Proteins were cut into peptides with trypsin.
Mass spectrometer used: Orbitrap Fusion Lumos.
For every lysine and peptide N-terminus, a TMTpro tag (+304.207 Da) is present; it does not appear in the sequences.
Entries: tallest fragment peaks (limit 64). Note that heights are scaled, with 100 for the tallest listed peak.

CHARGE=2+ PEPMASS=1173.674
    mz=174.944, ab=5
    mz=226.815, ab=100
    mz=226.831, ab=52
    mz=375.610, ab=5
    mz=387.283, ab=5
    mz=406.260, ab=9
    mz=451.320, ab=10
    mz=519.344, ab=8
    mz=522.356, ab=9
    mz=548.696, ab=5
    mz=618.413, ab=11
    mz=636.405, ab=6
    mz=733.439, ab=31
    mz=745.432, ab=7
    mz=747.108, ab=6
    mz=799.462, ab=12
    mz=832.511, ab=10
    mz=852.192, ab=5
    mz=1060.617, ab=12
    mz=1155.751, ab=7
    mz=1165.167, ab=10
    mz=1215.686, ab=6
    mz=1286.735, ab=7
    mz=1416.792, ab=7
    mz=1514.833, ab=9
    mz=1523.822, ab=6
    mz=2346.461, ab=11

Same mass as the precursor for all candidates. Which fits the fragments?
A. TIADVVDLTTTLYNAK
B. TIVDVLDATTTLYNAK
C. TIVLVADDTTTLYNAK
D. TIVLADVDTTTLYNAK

Answer: B, TIVDVLDATTTLYNAK.

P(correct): 99%
Fragment annotation: 733.439 -> b4, 799.462 -> y4, 1060.617 -> b7, 618.413 -> b3, 451.320 -> y1, 832.511 -> b5, 1165.167 -> precursor-NH3 2+, 406.260 -> b1, 1514.833 -> y11, 522.356 -> y2, 519.344 -> b2, 1416.792 -> b11-H2O, 1286.735 -> y9, 1215.686 -> y8